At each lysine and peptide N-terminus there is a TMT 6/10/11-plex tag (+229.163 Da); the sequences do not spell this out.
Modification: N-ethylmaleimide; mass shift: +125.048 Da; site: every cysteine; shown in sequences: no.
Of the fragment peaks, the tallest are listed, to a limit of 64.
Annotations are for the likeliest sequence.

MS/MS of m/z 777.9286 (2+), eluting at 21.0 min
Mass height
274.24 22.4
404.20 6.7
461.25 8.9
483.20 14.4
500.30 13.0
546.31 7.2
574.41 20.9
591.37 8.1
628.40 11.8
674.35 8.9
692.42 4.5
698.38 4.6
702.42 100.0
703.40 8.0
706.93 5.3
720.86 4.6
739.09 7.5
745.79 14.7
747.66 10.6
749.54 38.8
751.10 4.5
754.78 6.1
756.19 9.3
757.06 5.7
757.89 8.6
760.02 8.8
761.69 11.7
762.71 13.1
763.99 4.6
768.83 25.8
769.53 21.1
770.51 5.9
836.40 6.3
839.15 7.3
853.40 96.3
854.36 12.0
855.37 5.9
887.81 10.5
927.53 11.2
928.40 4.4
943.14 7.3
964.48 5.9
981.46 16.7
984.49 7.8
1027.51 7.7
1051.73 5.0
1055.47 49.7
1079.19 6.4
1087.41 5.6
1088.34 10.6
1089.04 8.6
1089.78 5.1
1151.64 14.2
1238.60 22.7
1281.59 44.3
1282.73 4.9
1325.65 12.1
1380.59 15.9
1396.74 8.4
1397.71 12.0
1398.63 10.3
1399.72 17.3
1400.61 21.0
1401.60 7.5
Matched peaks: 274.24 is y2; 404.20 is b2; 461.25 is b3; 483.20 is y4-NH3; 500.30 is y4; 546.31 is a4; 574.41 is b4; 628.40 is y6; 674.35 is a5; 702.42 is b5; 703.40 is b5 13C; 756.19 is y7; 757.06 is y7 13C; 768.83 is precursor-H2O++; 836.40 is y8-NH3; 853.40 is y8; 854.36 is y8 13C; 927.53 is b7; 928.40 is b7 13C; 964.48 is y9-NH3; 981.46 is y9; 984.49 is b8; 1027.51 is a9; 1055.47 is b9; 1151.64 is y11; 1238.60 is y12; 1281.59 is b11; 1282.73 is b11 13C; 1380.59 is b12
Call: SSGLQPQGAPEVR [high, 99%]
PTMs: only the fixed ones
Intensity explained: 63%
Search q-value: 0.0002
Protein match: Kinesin family member 13B (Kif13b, A0A286YCV9)
Protein positions: 1798-1810
Precursor neutral mass: 1553.843 Da

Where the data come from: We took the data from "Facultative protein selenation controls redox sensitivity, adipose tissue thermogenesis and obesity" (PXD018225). Sample origin: Mus musculus. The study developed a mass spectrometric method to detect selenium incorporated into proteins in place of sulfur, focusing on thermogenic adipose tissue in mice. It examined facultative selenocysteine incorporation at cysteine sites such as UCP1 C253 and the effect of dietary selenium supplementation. Peptides were generated by digestion with trypsin. Acquisition: CID on LTQ Orbitrap Velos. Fragment masses are of low resolution, good to about 0.5 m/z.